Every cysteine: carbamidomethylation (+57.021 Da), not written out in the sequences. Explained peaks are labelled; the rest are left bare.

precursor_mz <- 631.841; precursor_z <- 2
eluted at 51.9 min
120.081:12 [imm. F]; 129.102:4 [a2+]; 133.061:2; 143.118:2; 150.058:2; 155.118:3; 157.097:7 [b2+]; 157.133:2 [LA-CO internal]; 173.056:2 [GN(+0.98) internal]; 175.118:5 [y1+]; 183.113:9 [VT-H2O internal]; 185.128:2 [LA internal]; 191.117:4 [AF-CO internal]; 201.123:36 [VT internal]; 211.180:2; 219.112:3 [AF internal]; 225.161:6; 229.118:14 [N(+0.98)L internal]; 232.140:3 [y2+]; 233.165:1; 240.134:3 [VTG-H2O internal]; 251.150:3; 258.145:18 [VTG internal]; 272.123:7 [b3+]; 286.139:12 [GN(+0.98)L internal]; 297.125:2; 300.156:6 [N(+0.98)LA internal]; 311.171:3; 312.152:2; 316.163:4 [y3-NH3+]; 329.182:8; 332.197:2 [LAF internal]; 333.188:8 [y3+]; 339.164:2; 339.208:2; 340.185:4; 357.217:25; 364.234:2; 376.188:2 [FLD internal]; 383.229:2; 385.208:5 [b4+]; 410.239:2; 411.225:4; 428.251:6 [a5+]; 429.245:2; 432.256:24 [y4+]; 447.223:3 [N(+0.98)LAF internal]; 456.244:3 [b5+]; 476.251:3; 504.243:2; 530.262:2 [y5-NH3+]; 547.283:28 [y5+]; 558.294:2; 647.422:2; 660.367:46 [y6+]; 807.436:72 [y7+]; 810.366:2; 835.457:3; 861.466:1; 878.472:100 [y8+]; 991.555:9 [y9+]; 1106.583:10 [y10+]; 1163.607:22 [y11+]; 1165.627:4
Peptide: VGN(+0.98)LAFLDVTGR
Assignment confidence: 0.99
Modified residues: deamidation on N3
Intensity explained: 84%
Neutral mass: 1261.667 Da

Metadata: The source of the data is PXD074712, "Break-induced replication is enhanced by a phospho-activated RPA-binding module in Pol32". Organisms in this study: Escherichia coli and Saccharomyces cerevisiae. The sample: material: recombinant Trx-Pol32 RBM (aa 248-264) fusion protein expressed in E. coli; treatment: in vitro kinase reaction with TAP-tagged Cdc7. The peptides come from proteins digested with trypsin. How were the spectra acquired? On Orbitrap Exploris 480, using HCD.